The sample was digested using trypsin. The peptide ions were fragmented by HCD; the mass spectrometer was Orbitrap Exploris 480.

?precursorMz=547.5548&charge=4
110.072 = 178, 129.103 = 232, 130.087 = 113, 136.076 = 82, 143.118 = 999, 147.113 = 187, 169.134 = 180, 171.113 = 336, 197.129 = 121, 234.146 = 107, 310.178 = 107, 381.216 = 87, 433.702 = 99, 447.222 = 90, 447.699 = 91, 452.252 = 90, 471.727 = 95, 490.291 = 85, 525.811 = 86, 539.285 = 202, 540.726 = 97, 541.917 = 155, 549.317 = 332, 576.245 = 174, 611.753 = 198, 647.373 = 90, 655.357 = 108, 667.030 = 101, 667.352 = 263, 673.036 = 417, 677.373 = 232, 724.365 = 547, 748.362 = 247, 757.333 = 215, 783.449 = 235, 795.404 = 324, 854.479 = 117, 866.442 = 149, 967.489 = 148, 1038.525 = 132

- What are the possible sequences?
  AVSATRPAAKPVATAAGGASAAYK - confident, 99%

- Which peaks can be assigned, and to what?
  - y1-H2O, 129.103
- y1-NH3, 130.087
- imm. Y, 136.076
- a2, 143.118
- y1, 147.113
- internal PV-CO, 169.134
- b2, 171.113
- internal PV, 197.129
- y2, 310.178
- y3, 381.216
- y4, 452.252
- b11²⁺, 525.811
- y5, 539.285
- y7, 667.352
- y22³⁺, 673.036
- y8, 724.365
- y9, 795.404
- y10, 866.442
- y11, 967.489
- y12, 1038.525

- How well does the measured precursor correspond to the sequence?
  Calculated m/z 547.5525 implies an error of +4.3 ppm.

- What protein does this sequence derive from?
  TPR domain protein (DVU_2070, Q72AC7, Nitratidesulfovibrio vulgaris), residues 119 to 142.

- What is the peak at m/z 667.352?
  m/z 667.352 corresponds to y7, i.e. the last 7 residues (GASAAYK), charge 1+.

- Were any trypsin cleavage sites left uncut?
  No site was missed.